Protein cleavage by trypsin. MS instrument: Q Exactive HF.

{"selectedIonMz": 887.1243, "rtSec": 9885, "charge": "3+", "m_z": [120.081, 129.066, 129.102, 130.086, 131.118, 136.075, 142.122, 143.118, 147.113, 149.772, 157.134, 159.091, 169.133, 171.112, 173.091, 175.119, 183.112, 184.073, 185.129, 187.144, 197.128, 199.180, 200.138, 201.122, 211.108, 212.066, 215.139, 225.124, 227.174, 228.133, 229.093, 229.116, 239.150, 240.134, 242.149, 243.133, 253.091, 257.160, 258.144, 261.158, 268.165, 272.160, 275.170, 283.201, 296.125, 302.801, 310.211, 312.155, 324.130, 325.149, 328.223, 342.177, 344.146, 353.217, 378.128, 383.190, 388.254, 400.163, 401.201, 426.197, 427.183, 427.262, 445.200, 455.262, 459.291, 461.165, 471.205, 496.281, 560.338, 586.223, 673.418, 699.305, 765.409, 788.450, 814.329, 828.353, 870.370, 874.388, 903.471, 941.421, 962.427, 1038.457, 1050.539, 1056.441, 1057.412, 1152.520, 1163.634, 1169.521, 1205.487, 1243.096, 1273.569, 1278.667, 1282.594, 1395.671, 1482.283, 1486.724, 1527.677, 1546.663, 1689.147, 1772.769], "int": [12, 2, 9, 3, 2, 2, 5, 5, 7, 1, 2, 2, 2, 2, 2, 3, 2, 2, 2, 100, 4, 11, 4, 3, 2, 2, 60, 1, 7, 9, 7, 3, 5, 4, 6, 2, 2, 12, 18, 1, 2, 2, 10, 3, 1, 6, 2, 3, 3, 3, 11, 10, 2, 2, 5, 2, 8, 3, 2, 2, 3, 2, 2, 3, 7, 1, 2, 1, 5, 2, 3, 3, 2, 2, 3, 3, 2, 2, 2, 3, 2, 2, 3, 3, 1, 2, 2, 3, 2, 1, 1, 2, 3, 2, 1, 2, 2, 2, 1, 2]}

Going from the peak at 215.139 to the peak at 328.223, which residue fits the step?
A residue mass of 113.084, that of leucine or isoleucine (L/I), matches the observed gap of 113.084.

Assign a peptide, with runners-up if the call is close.
TLILNNLEFDHADIFDDLTAIQK
Assignment confidence: 99%

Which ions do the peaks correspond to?
147.113  y1
275.170  y2
388.254  y3
459.291  y4
560.338  y5
673.418  y6
788.450  y7
903.471  y8
1050.539  y9
1163.634  y10
1278.667  y11
215.139  b2
328.223  b3
129.102  y1-H2O
130.086  y1-NH3
257.160  y2-H2O
258.144  y2-NH3
272.160  y5-NH3(2+)
197.128  b2-H2O
310.211  b3-H2O
187.144  a2
157.134  AI-CO internal
173.091  TA internal
185.129  AI internal
199.180  LI-CO internal
200.138  LN-CO internal
201.122  DI-CO internal
225.124  LE-H2O internal
227.174  LI internal
228.133  LN internal
229.093  NN internal
229.116  DI internal
242.149  IQ internal
243.133  LE internal
253.091  DH internal
261.158  IF internal
324.130  DHA internal
342.177  LNN internal
344.146  DDL internal
378.128  FDD internal
400.163  FDH internal
401.201  DLTA internal
455.262  ILNN internal
120.081  immonium F

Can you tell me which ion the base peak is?
Peak at m/z 187.144, assigned a2: the first 2 residues (TL), charge 1+, minus CO.

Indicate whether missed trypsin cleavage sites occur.
None present.

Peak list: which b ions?
b2 and b3.

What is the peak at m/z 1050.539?
The identity of the m/z 1050.539 peak is y9: the last 9 residues (FDDLTAIQK), charge 1+.